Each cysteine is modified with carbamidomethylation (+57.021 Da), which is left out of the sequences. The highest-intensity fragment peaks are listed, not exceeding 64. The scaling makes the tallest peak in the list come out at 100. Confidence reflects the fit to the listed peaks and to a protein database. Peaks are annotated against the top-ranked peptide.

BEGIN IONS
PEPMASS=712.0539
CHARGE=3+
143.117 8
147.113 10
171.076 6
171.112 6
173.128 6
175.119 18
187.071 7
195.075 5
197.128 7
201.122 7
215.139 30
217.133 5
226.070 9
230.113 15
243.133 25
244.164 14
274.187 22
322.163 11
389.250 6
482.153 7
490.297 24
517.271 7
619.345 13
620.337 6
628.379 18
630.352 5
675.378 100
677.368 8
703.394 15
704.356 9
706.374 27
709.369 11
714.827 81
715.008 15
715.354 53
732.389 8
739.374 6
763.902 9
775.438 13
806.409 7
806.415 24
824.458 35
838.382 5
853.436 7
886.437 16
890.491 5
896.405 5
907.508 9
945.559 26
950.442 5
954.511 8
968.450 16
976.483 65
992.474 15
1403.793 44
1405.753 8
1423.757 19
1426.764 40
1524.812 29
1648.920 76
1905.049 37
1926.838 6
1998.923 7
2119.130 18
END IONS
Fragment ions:
ion	m/z
y1	147.11
y2	244.16
y13	1403.79
y15²⁺	824.46
y18	1905.05
b2	230.11
b14	1423.76
y8-NH3	890.49
b14-H2O	1405.75
precursor-NH3³⁺	706.37
Peptide candidates: {"TQGSLPFPSPSKPVE[Methyl]PLNPK": "unlikely, 30%"}
Precursor neutral mass: 2133.140 Da

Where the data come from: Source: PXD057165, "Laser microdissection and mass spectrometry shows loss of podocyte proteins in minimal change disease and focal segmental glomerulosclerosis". Taxon: Homo sapiens. The sample: material: kidney glomeruli (laser-microdissected, FFPE biopsy); clinical group: membranous nephropathy. Enzymatic digestion was performed using trypsin. Instrument for these spectra: Q Exactive.